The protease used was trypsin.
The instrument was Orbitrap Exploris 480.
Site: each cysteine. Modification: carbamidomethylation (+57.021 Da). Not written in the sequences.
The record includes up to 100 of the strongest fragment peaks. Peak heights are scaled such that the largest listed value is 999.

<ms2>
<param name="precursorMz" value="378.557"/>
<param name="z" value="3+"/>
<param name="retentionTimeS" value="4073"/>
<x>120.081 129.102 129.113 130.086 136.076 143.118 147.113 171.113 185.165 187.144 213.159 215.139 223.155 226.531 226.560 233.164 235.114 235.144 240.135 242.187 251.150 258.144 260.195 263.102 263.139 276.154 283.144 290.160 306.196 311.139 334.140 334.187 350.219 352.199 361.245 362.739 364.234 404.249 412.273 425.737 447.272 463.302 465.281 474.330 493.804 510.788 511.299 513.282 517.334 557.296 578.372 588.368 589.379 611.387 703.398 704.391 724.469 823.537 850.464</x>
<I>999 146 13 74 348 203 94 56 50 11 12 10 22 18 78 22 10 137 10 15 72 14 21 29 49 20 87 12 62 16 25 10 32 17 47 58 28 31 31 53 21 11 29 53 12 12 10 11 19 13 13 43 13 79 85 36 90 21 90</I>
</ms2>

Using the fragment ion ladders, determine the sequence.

At charge 3+, a precursor m/z of 378.557 gives a neutral mass of 1132.649 Da.

Here is the y series, read from the C-terminus and starting from water plus a proton (19.018):
y1 147.113: +128.095 = K
y2 276.154: +129.041 = E
y3 404.249: +128.095 = K
y4 517.334: +113.085 = L/I
y5 588.368: +71.034 = A
y6 703.398: +115.030 = D
y7 850.464: +147.066 = F
Spacing between the final y ion and MH+: 283.19 = unidentified residues

From these steps alone: [283.19]FDALKEK. Leu and Ile weigh the same, so both are written L.

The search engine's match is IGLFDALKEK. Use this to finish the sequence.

IGL accounts for the 283.19 gap (calc. 283.190).
Calculated mass 1132.649 Da; observed 1132.649 Da.

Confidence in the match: near certain
Identified fragments: 120.08 Imm-F; 129.10 y1-18; 130.09 y1-17; 143.12 a2; 147.11 y1; 171.11 b2; 242.19 internal-LK; 258.14 y2-18; 263.10 internal-FD; 276.15 y2; 334.14 internal-FDA; 352.20 y6^2; 404.25 y3; 425.74 y7^2; 510.79 y9^2; 517.33 y4; 588.37 y5; 703.40 y6; 850.46 y7
Likely also present: FYVLHITLK/3 at m/z 378.56, with 260.20 y2; 311.14 b2; 361.25 y3; 474.33 y4; 611.39 y5; 724.47 y6; 823.54 y7